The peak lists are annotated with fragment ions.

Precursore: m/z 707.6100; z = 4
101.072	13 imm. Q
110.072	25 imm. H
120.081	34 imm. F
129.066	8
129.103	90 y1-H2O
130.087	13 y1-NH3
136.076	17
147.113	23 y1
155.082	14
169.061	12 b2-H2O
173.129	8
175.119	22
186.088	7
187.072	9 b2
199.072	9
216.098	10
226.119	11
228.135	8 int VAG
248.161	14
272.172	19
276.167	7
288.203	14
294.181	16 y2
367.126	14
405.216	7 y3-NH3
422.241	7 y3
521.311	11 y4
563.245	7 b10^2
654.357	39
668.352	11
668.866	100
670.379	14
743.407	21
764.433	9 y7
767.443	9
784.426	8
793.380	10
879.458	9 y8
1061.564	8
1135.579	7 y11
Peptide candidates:
1. EGVKTENN[Deamidated]DHINLKVAGQDGSVVQFK, 0.45
2. EGVKTEN[Deamidated]NDHINLKVAGQDGSVVQFK, 0.40
3. EGVKTENNDHIN[Deamidated]LKVAGQDGSVVQFK, 0.05
The doubt is over which residue is modified.
Neutral mass: 2826.411 Da

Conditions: Sample species: Homo sapiens. The study maps proteome changes in primary human peripheral blood mononuclear cells upon inflammatory stimulation and the counter-regulation by dexamethasone. This dataset holds the nuclear protein fraction of inflammation-stimulated cells from three donors, each split into four parts measured in duplicate. Sample conditions: material: peripheral blood mononuclear cells; treatment: inflammatory stimulation; extract: nuclear proteins; method: Q Exactive LC-MS/MS. Peptides were generated by digestion with trypsin. MS/MS fragmentation: HCD.